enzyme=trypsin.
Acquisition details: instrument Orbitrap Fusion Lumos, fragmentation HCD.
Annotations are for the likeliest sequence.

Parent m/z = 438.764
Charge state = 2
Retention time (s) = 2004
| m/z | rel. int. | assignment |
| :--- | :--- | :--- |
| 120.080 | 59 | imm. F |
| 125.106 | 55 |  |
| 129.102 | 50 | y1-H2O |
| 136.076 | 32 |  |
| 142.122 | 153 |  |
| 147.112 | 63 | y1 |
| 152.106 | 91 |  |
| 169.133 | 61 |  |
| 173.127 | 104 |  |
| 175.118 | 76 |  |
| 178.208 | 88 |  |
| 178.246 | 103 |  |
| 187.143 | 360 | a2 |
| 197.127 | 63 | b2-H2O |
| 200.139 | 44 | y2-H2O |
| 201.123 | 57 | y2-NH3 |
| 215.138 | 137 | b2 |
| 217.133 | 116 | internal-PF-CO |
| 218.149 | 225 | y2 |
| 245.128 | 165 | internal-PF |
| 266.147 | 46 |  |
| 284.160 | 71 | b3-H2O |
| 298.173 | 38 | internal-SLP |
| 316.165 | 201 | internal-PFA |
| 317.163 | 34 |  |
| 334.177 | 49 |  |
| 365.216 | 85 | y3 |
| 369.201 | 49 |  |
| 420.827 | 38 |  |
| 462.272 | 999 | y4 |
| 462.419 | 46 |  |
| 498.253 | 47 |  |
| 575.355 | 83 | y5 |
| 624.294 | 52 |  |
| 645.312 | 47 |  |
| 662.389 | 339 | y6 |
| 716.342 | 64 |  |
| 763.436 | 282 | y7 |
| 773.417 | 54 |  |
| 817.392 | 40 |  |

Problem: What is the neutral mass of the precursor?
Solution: 875.513 Da = 2 × (m/z − 1.00728).

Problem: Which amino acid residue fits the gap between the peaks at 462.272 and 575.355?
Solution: The difference is 113.083, which corresponds to leucine or isoleucine (L/I), residue mass 113.084.

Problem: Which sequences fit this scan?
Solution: LTSLPFAK
Assignment confidence: 0.99

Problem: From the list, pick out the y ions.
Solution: y1, y2, y3, y4, y5, y6 and y7.